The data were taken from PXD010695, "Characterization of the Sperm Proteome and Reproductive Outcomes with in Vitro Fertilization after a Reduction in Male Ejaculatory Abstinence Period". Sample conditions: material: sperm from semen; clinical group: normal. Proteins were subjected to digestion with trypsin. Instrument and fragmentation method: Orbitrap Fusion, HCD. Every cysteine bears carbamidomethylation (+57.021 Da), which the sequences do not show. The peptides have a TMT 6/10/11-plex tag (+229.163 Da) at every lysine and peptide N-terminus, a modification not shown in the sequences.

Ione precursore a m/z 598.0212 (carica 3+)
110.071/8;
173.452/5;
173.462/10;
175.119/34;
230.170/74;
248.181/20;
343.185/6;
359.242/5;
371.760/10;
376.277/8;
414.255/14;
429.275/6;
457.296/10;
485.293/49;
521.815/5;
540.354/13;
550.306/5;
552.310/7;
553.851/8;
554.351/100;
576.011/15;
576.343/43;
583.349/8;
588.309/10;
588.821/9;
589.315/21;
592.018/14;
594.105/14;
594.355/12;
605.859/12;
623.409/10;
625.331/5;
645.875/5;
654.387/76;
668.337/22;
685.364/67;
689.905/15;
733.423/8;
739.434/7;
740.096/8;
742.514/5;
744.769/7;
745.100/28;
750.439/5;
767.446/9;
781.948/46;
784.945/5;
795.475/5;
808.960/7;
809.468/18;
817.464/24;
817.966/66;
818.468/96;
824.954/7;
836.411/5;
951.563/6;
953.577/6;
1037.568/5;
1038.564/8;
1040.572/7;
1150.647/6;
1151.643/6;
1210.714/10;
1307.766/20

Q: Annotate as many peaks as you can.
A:
* 175.119 = y1
* 588.309 = y5
* 685.364 = y6
* 343.185 = y6^2
* 521.815 = y7^2
* 1210.714 = y9
* 605.859 = y9^2
* 1307.766 = y10
* 654.387 = y10^2
* 689.905 = y11^2
* 733.423 = y12^2
* 414.255 = b2
* 485.293 = b3
* 750.439 = b6
* 554.351 = b7^2
* 809.468 = b12^2
* 668.337 = y6-NH3
* 645.875 = y10-NH3^2
* 457.296 = a3
* 592.018 = p-H2O^3
* 623.409 = internal-PPAK
* 230.170 = cleaved tag

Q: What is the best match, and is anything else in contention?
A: PSAPPAKPPSTQR (very high, 99%)

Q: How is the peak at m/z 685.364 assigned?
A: Ion: y6. m/z: 685.364. Corresponds to the last 6 residues (PPSTQR), charge 1+.

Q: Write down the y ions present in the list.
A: y1, y5, y6, y7, y9, y10, y11 and y12.